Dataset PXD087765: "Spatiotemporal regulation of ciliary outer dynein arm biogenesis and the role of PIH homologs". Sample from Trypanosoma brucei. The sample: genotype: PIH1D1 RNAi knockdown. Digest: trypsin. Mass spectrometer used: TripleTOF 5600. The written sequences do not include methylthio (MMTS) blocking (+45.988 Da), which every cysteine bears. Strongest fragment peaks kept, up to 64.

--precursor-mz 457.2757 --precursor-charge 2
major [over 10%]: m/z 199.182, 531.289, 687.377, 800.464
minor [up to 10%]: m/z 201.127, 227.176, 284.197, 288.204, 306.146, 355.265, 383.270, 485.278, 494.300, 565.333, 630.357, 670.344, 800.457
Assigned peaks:
y6	687.377
y7	800.464
a2	199.182
y4	531.289
b2	227.176
y5	630.357
y2	288.204
b3	284.197
b4	383.270
Plausible peptides: {"LLGVNELR": 0.99}
Modifications: none
Calculated mass: 912.5393 Da
Precursor error: -2.6 ppm
Bond coverage: 5 of 7
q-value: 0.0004
Protein's organism: Trypanosoma brucei